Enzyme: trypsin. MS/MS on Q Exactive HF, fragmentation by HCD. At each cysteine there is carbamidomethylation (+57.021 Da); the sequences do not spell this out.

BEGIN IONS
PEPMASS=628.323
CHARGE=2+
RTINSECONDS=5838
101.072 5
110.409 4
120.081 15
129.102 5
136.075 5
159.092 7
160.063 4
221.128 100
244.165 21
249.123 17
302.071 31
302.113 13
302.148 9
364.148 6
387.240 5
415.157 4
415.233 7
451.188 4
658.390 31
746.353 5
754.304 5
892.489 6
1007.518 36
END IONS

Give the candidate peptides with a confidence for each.
TFDSFPGFLPK
Certainty: almost certain, 99%
Competing matches: none found

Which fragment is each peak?
imm F = 120.081 | y1-H2O = 129.102 | a2 = 221.128 | y2 = 244.165 | b2 = 249.123 | internal FPG = 302.148 | b3 = 364.148 | internal PGFL = 415.233 | b4 = 451.188 | y6 = 658.390 | y8 = 892.489 | y9 = 1007.518

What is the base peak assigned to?
m/z 221.128 is due to a2, that is, the first 2 residues (TF), charge 1+, minus CO.

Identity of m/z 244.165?
The ion at m/z 244.165 is y2, corresponding to the last 2 residues (PK), charge 1+.

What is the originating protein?
Dihydrofolate reductase (BSQ49_06330, A0A3S6QQ76, Liquorilactobacillus hordei), residues 46 to 56.